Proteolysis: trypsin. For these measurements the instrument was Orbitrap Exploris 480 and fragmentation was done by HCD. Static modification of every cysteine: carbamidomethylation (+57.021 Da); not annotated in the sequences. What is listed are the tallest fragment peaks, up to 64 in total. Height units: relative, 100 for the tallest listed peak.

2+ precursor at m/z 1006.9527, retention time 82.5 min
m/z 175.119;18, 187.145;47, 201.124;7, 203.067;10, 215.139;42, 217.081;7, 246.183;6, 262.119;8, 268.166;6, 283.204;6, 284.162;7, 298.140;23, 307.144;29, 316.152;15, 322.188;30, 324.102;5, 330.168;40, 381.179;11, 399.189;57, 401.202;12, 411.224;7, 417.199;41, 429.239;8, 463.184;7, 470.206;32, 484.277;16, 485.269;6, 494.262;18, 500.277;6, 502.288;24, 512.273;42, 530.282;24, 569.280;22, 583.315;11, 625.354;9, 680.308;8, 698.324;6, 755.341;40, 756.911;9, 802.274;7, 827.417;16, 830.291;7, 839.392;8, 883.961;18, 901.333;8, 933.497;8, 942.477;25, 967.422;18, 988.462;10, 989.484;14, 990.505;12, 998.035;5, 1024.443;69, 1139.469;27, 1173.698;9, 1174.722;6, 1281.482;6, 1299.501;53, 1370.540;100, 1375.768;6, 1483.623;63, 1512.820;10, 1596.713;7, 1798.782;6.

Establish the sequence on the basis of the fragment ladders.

The precursor at m/z 1006.9527 with charge 2+ has a neutral mass of 2011.891 Da.

y series, C-terminal residue first, counted from water plus a proton (19.018):
y2 307.144: +288.126 = perhaps C(+57.02) + K (order unknown)
y3 470.206: +163.062 = Y
y4 569.280: +99.074 = V
y5 698.324: +129.044 = E
y6 755.341: +57.017 = G
y8 967.422: +212.081 = perhaps D + P (order unknown)
y9 1024.443: +57.021 = G
y10 1139.469: +115.026 = D
y11 1299.501: +160.032 = C(+57.02)
y12 1370.540: +71.039 = A
y13 1483.623: +113.083 = L/I
y14 1596.713: +113.090 = L/I
y16 1798.782: +202.069 = perhaps A + M, or D + S (order unknown)
Final y -> MH+: 214.12 = perhaps L/I + T (order unknown)

b ions read from the N-terminal end; the starting point is a proton (1.007):
b2 215.139: +214.132 = perhaps L/I + T (order unknown)
b3 330.168: +115.029 = D
b4 417.199: +87.031 = S
b5 530.282: +113.083 = L/I

The steps fix <gap 214.132>DSLLACDG<gap 212.081>GEVY<gap 288.126>, where a mass stands for residues that they leave open. Each L may be isoleucine.

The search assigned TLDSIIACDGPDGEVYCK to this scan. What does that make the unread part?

Gap 214.132 -> TL (214.132)
Gap 212.081 -> PD (212.080)
Gap 288.126 -> C(cam)K (288.126)
The peptide's calculated mass is 2011.887 Da.

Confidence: very high
Marked peaks: 187.145 [a2], 201.124 [internal-SI], 203.067 [internal-DS], 215.139 [b2], 298.140 [internal-LDS-H2O], 307.144 [y2], 316.152 [internal-LDS], 324.102 [internal-YC], 330.168 [b3], 399.189 [b4-H2O], 417.199 [b4], 429.239 [internal-LDSI], 470.206 [y3], 502.288 [a5], 512.273 [b5-H2O], 530.282 [b5], 569.280 [y4], 625.354 [b6-H2O], 680.308 [y5-H2O], 698.324 [y5], 755.341 [y6], 967.422 [y8], 1024.443 [y9], 1139.469 [y10], 1281.482 [y11-H2O], 1299.501 [y11], 1370.540 [y12], 1483.623 [y13], 1596.713 [y14], 1798.782 [y16]